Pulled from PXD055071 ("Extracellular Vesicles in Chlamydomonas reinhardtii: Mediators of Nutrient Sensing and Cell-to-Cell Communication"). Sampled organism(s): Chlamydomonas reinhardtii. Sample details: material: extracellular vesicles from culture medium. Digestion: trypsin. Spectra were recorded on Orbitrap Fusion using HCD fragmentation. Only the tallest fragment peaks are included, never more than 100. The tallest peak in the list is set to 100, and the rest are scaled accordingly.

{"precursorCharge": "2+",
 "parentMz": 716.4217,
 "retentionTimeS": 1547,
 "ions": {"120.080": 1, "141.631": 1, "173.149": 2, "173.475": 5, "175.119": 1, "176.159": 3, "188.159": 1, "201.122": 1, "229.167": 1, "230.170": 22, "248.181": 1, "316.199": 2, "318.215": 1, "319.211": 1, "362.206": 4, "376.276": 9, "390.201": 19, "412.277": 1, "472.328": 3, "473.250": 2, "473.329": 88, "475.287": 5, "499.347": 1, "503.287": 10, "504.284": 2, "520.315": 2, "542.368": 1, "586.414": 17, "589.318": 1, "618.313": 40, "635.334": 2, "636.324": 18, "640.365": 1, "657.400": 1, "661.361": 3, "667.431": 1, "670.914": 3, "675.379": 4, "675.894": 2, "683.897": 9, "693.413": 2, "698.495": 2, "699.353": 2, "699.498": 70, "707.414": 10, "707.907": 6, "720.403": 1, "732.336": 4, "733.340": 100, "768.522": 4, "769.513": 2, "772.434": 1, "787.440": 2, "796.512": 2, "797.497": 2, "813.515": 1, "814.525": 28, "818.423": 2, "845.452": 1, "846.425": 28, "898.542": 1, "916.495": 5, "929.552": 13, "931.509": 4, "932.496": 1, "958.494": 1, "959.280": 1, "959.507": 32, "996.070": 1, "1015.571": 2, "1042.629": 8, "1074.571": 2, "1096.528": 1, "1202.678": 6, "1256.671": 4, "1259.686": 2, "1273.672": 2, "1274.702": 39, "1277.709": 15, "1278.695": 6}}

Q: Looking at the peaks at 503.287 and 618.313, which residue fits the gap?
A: A difference of 115.026 is observed; it matches aspartate (D), residue mass 115.027.

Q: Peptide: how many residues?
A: Residue count: 8.

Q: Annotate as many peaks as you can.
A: y1+ = 376.276; y2+ = 473.329; y3+ = 586.414; y4+ = 699.498; y5+ = 814.525; y6+ = 929.552; y7+ = 1042.629; b1+ = 390.201; b2+ = 503.287; b3+ = 618.313; b4+ = 733.340; b5+ = 846.425; b6+ = 959.507; y5-NH3+ = 797.497; a1+ = 362.206; a2+ = 475.287; a6+ = 931.509; p-H2O++ = 707.414; p-NH3++ = 707.907; cleaved tag = 230.170

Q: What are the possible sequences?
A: [+229.1629]-C[+57.0215]IDN[+0.9840]LLPK[+229.1629]
P(correct): 99%
Runners-up: nothing close

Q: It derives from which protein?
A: FAS1 domain-containing protein (CHLRE_09g393450v5, A0A2K3DDB9), residues 42 to 49; the same sequence is also encoded elsewhere (other genes: 1).